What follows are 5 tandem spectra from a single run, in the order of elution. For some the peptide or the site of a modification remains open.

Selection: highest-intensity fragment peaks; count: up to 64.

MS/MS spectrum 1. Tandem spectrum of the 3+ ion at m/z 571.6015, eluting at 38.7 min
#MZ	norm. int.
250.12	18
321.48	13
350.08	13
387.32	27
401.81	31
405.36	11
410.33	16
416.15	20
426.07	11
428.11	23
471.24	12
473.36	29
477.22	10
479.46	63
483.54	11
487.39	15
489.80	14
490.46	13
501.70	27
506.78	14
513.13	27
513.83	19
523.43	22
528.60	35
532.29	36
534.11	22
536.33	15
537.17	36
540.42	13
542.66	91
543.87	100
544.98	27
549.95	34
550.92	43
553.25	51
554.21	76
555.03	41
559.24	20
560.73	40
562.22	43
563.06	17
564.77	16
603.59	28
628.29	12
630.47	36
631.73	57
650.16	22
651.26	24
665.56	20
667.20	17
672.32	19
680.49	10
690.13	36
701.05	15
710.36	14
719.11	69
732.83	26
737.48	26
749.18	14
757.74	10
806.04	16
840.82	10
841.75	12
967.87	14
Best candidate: M(ox)RSNPMFSRDSGPGR via the M+2 peak (prob. 0.80) or MRSNPM(ox)FSRDSGPGR via the M+2 peak (prob. 0.20)
Identified fragments (top candidate): 416.15 -> y8²⁺, 473.36 -> y5, 489.80 -> y9²⁺, 562.22 -> b9²⁺

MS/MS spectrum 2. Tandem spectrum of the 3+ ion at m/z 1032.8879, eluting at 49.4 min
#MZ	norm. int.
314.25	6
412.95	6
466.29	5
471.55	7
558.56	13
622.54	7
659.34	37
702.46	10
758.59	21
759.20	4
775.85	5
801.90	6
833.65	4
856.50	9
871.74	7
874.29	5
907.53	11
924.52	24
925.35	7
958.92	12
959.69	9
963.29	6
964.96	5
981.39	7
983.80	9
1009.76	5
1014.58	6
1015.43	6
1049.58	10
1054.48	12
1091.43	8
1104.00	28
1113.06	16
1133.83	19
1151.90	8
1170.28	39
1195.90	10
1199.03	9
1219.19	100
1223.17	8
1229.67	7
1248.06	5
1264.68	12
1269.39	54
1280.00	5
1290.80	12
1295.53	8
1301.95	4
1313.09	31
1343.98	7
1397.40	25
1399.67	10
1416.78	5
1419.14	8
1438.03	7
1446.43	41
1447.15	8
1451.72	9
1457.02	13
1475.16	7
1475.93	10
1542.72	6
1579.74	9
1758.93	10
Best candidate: NTSYGKPAKLAALEASGSTN(deam)YVLVTSPAVGK via the M+1 peak (prob. 0.55) or NTSYGKPAKLAALEASGSTNYVLVTSPAVGK via the M+2 peak (prob. 0.30) or another sequence or form (prob. 0.15)
Identified fragments (top candidate): 466.29 -> b4, 471.55 -> y5, 558.56 -> y6, 659.34 -> y7, 758.59 -> y8, 871.74 -> y9, 874.29 -> b18²⁺, 924.52 -> b19²⁺, 1009.76 -> y21-H2O²⁺, 1113.06 -> b22²⁺, 1133.83 -> y11, 1219.19 -> b24²⁺, 1223.17 -> y25²⁺, 1269.39 -> b25²⁺, 1313.09 -> b26²⁺, 1397.40 -> y28²⁺ or b28²⁺, 1438.03 -> b29-H2O²⁺, 1446.43 -> b29²⁺

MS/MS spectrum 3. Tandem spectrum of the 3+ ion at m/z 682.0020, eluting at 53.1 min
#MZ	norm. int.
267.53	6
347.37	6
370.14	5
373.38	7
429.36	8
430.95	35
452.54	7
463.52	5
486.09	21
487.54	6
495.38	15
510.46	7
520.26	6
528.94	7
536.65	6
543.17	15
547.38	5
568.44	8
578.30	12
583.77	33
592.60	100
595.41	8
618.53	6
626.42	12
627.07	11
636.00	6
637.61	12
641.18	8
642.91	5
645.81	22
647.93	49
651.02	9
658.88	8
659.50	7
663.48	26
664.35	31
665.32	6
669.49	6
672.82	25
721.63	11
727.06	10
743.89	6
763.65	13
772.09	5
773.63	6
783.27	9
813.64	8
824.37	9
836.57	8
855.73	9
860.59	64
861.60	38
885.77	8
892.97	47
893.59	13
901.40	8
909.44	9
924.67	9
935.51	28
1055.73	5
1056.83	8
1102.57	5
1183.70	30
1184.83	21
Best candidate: VC(cam)PSHVLDFQ(deam)PGDAFVVR (prob. 0.70) or another sequence or form (prob. 0.30)
Identified fragments: 373.38 -> y3, 430.95 -> y8²⁺, 495.38 -> y9²⁺, 626.42 -> y11²⁺, 763.65 -> y7, 836.57 -> b15²⁺, 860.59 -> y8, 861.60 -> y8+i, 892.97 -> y16²⁺, 935.51 -> b17²⁺, 1055.73 -> b9

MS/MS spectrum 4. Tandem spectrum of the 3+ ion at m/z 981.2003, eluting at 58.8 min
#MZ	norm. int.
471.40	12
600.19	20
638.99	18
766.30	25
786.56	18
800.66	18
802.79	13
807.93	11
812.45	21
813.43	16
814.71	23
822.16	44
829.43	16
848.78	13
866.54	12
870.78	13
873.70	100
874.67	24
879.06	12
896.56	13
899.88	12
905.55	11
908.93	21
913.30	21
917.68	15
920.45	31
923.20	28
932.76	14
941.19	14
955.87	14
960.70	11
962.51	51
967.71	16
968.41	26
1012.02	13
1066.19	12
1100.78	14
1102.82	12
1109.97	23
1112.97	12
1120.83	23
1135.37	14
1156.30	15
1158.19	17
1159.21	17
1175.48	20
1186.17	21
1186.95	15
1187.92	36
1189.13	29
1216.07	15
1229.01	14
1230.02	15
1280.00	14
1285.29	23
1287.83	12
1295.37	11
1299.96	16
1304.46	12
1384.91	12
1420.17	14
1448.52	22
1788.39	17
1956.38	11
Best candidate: VTRC(cam)ALQNAASVAGMVLTTQAIVVDKPK (prob. 0.25) or ILREDGEPVGYNDALITVLPSFPGIKK (prob. 0.10) or ILREDGEPVGYNDALISILPSFPGIKK (prob. 0.05) or another sequence or form (prob. 0.60)
Identified fragments (top candidate): 766.30 -> b15²⁺, 800.66 -> y15²⁺, 812.45 -> b7-NH3, 829.43 -> b7, 920.45 -> y18-H2O²⁺ or y18-NH3²⁺, 932.76 -> b27³⁺

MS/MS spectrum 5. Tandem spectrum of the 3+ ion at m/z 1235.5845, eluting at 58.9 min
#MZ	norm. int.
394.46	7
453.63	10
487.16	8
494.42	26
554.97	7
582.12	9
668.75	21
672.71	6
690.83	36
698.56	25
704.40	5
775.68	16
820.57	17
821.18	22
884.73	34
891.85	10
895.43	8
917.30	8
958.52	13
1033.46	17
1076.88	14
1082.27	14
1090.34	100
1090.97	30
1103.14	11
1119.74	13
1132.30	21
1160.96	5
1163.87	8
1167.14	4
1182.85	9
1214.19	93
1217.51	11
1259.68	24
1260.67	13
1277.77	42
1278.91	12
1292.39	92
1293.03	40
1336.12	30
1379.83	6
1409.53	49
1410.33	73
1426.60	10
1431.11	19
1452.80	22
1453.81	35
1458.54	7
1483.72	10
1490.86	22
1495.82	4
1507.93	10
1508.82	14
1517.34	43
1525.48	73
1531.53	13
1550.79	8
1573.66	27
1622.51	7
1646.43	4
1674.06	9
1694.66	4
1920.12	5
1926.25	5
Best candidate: SAAEEALQSFSGVTM(ox)PN(deam)AEQPFRLNWASFSTGEK (prob. 0.35) or SAAEEALQSFSGVTM(ox)PNAEQ(deam)PFRLNWASFSTGEK (prob. 0.30) or SAAEEALQSFSGVTM(ox)PNAEQPFRLN(deam)WASFSTGEK (prob. 0.10) or another sequence or form (prob. 0.25)
Identified fragments (top candidate): 698.56 -> y12²⁺, 820.57 -> y14²⁺, 884.73 -> y15²⁺, 1033.46 -> b20²⁺ or y18-H2O²⁺, 1082.27 -> b21²⁺, 1090.34 -> y19²⁺, 1259.68 -> b13-H2O, 1260.67 -> b13-H2O+i, 1277.77 -> b13, 1278.91 -> b13+i, 1292.39 -> y23²⁺, 1336.12 -> y24²⁺, 1409.53 -> y25²⁺, 1507.93 -> b15-H2O, 1517.34 -> y27²⁺, 1573.66 -> y28²⁺, 1674.06 -> y30²⁺, 1920.12 -> b19-H2O

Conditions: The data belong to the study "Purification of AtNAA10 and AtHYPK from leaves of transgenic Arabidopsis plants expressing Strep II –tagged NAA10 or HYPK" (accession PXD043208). Derived from Arabidopsis thaliana. Strep II-tagged NAA10 (in Col-0 background) and HYPK (in hypk-3 mutant background) were expressed in transgenic Arabidopsis, and the tagged proteins were affinity-purified from leaves of six-week-old short-day soil-grown plants to identify interaction partners of the N-terminal acetyltransferase A complex by mass spectrometry. Leaf proteins extracted in Tris buffer, Strep-Tactin XT affinity purification, biotin elution, SDS-PAGE whole-lane in-gel trypsin digestion; nanoLC C18 60 min gradient, Q Exactive HF data-dependent MS/MS, Proteome Discoverer Sequest HT. Recorded for this sample: material: leaf; time: 6 weeks after germination; medium: soil, short-day; extract: Strep-Tactin XT affinity pull-down eluate. Digested with trypsin. Spectra were recorded on Q Exactive HF using CID fragmentation. Low-resolution MS/MS; allow 0.5 m/z on fragment masses.